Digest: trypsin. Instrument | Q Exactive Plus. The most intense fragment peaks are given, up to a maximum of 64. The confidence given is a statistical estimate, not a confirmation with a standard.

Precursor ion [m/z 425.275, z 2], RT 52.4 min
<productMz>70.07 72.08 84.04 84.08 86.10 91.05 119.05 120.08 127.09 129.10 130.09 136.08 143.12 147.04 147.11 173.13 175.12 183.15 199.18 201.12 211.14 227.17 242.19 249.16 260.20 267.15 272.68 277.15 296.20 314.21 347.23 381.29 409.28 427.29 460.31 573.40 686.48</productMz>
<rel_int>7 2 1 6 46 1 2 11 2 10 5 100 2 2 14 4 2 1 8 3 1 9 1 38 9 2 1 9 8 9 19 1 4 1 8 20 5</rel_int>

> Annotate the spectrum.
  147.11 y1 +K
  260.20 y2 +L
  347.23 y3 +S
  460.31 y4 +I
  573.40 y5 +L
  686.48 y6 +L
  277.15 b2 +YL
  129.10 y1-H2O
  130.09 y1-NH3
  242.19 y2-H2O
  249.16 a2
  173.13 int(IS-CO)
  199.18 int(LL-CO)
  201.12 int(IS)
  227.17 int(LL)
  296.20 int(LIS-H2O)
  314.21 int(LIS)
  427.29 int(LLIS)
  84.08 imm(K-NH3)
  86.10 imm(L/I)
  136.08 imm(Y)

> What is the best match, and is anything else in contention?
YLLISLK [99%]

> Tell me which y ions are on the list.
y1, y2, y3, y4, y5 and y6.